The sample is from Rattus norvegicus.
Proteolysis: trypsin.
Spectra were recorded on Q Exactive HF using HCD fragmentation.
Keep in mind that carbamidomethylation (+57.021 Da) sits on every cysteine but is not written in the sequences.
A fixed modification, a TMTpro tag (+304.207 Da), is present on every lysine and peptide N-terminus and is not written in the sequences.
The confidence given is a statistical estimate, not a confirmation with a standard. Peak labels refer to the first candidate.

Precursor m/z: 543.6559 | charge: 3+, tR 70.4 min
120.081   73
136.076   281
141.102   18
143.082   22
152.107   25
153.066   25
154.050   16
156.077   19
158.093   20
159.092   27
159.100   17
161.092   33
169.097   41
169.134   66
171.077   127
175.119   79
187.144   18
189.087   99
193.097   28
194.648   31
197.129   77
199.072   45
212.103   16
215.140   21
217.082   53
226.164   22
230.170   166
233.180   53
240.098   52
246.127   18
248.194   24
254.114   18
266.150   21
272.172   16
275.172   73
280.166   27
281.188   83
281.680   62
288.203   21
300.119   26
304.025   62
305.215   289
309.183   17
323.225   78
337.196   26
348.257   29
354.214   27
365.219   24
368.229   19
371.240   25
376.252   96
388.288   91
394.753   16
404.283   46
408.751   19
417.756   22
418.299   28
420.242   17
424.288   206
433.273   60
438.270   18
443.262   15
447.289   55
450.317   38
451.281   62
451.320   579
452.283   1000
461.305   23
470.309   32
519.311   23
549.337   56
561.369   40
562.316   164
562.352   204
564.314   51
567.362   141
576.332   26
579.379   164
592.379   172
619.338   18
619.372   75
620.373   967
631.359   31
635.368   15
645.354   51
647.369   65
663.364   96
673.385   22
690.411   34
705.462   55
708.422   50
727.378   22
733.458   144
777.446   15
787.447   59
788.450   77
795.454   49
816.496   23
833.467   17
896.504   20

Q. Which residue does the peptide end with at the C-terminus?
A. That is lysine (K).

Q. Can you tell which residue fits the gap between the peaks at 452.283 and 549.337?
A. The two peaks differ by 97.054; this matches proline (P), residue mass 97.053.

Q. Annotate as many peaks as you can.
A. [(451.320, "y1+"), (226.164, "y1++"), (579.379, "y2+"), (708.422, "y3+"), (795.454, "y4+"), (896.504, "y5+"), (452.283, "b1+"), (549.337, "b2+"), (620.373, "b3+"), (733.458, "b4+"), (561.369, "y2-H2O+"), (562.352, "y2-NH3+"), (281.680, "y2-NH3++"), (690.411, "y3-H2O+"), (777.446, "y4-H2O+"), (816.496, "b5-H2O+"), (424.288, "a1+"), (592.379, "a3+"), (705.462, "a4+"), (141.102, "int. PA-CO"), (161.092, "int. TS-CO"), (169.097, "int. PA"), (171.077, "int. TS-H2O"), (187.144, "int. LT-CO"), (189.087, "int. TS"), (197.129, "int. LT-H2O"), (199.072, "int. SE-H2O"), (215.140, "int. LT"), (217.082, "int. SE"), (120.081, "Imm-F"), (305.215, "whole tag")]

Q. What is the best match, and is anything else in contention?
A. FPALTSEQK
Confidence: 99%
Probably co-isolated: AADTIGYPVM[Oxidation]IR, charge 3, m/z 542.97; its peaks: y1+ 175.119, y2+ 288.203, b2+ 447.289, b3+ 562.316, y5+ 631.359, b4+ 663.364, b6+ 833.467